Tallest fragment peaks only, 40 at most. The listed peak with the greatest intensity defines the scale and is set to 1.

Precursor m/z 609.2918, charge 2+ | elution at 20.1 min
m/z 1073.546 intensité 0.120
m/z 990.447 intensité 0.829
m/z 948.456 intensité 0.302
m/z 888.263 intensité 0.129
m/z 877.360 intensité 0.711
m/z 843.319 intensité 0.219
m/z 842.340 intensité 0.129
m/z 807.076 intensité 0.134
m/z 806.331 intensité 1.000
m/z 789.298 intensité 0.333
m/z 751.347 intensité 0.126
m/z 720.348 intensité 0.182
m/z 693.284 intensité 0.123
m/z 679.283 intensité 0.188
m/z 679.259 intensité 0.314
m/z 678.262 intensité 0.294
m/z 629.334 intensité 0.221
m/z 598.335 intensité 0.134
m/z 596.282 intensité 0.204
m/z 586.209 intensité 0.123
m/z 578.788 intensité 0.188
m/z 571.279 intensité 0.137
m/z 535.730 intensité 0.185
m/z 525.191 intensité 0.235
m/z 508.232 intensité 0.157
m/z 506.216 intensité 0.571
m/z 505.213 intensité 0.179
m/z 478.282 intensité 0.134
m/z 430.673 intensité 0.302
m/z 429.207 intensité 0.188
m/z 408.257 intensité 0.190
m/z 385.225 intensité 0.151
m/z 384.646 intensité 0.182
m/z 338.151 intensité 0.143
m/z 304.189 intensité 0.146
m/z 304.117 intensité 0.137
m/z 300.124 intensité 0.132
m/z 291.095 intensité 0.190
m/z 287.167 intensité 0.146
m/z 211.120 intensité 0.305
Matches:
1. LNLAQGDSDER	confident, 99%
Modified residues: none | Molecular formula: C48H80N16O21 | Precursor error: +0.5 ppm | Share of listed intensity explained: 41% | Protein match: Collagen alpha-2(VI) chain (LOC113110823, A0A6P6QBN7) | Order taken from the database: L1-N2, G6-D7, S8-R11
What each peak is:
* 806.331 = y7
* 990.447 = y9
* 877.360 = y8
* 506.216 = y4
* 789.298 = y7-NH3
* 430.673 = y8-NH3^2
* 678.262 = y6

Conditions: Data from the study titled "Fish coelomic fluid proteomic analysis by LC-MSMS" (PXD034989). The digesting enzyme was trypsin. Acquisition instrument: timsTOF Pro.